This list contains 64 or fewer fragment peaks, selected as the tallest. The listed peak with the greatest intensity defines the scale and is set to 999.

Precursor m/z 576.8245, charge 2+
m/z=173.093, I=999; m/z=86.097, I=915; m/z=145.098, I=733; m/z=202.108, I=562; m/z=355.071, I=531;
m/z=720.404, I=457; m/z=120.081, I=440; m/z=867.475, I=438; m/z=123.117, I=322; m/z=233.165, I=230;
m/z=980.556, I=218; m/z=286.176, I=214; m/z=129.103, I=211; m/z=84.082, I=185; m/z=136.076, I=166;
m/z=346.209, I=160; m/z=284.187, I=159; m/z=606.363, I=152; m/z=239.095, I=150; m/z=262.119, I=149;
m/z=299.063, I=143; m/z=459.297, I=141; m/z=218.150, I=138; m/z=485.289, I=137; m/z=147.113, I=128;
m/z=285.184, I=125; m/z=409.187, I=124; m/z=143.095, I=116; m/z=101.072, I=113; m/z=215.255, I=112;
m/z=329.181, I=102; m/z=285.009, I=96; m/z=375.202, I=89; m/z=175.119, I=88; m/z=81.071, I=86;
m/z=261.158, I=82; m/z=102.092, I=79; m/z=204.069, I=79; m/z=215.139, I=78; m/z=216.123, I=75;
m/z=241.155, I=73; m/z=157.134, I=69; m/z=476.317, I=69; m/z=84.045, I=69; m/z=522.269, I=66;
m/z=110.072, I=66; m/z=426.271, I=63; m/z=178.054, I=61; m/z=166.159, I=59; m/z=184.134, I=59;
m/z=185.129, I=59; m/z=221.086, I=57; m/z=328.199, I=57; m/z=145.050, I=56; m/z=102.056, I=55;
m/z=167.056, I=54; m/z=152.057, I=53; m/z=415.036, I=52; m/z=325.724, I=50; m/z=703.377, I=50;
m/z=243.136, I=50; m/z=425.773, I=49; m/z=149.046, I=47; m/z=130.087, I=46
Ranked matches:
1) TALFNFLQAK: near certain
Modified residues: none | Calculated mass: 1151.6339 Da | Precursor error: +0.5 ppm | Share of listed intensity explained: 63% | Bond coverage: 8 of 9 | Protein's organism: Ectocarpus siliculosus | Neutral mass: 1151.634 Da
Interpreted peaks: 84.045: imm(Q-NH3), 84.082: imm(K-NH3), 86.097: imm(L/I), 101.072: imm(Q), 120.081: imm(F), 129.103: y1-H2O, 130.087: y1-NH3, 145.098: a2, 147.113: y1, 157.134: int(AL-CO), 173.093: b2, 185.129: int(AL), 218.150: y2, 233.165: int(LF-CO), 261.158: int(LF), 262.119: int(FN), 286.176: b3, 328.199: y3-H2O, 329.181: y3-NH3, 346.209: y3, 375.202: int(LFN), 409.187: int(FNF), 459.297: y4, 522.269: int(LFNF), 606.363: y5, 703.377: y6-NH3, 720.404: y6, 867.475: y7, 980.556: y8

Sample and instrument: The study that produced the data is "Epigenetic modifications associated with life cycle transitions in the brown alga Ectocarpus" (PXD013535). Taxonomy: Ectocarpus siliculosus. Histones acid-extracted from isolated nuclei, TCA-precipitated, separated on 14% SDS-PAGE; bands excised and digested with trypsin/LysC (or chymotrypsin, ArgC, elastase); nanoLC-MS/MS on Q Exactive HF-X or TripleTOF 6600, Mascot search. Recorded for this sample: strain: Ec32; material: histones from isolated nuclei; extract: acid-extracted histones, SDS-PAGE gel band, protease digest. Digestion enzyme: trypsin. How were the spectra acquired? On Q Exactive HF-X, using HCD.